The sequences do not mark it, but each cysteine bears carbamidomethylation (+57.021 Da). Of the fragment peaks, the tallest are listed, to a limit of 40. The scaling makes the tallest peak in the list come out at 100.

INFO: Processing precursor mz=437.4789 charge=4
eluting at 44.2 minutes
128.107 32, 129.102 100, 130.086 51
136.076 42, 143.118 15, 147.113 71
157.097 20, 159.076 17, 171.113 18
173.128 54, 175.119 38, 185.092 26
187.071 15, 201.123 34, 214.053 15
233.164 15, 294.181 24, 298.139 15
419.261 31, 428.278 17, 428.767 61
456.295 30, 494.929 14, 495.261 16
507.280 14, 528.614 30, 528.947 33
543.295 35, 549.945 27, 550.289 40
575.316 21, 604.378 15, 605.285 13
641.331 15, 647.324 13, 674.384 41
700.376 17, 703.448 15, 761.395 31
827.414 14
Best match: VTM[+15.9949]GKEPPHLM[+15.9949]SIFK
Probability: 0.99
Precursor mass error: +1.2 ppm; Intensity explained: 37%; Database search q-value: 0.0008; From protein: Villin-1 (Vil1, Q62468); Stretches of unproven order: G4-E6, P7-L10, M11-I13
Annotated peaks:
128.107 32 (?), 129.102 100 (y1-H2O), 130.086 51 (y1-NH3)
136.076 42 (?), 143.118 15 (?), 147.113 71 (y1)
157.097 20 (?), 159.076 17 (?), 171.113 18 (?)
173.128 54 (a2), 175.119 38 (?), 185.092 26 (?)
187.071 15 (?), 201.123 34 (b2), 214.053 15 (?)
233.164 15 (?), 294.181 24 (y2), 298.139 15 (?)
419.261 31 (?), 428.278 17 (?), 428.767 61 (?)
456.295 30 (?), 494.929 14 (?), 495.261 16 (?)
507.280 14 (?), 528.614 30 (?), 528.947 33 (?)
543.295 35 (y9++), 549.945 27 (y14+++), 550.289 40 (?)
575.316 21 (?), 604.378 15 (?), 605.285 13 (?)
641.331 15 (y5), 647.324 13 (?), 674.384 41 (?)
700.376 17 (y12++), 703.448 15 (?), 761.395 31 (?)
827.414 14 (?)

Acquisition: Biological source: Mus musculus. Recorded for this sample: strain: C57BL/6; material: jejunum enterocytes. Enzyme: trypsin. Fragmentation was done with HCD.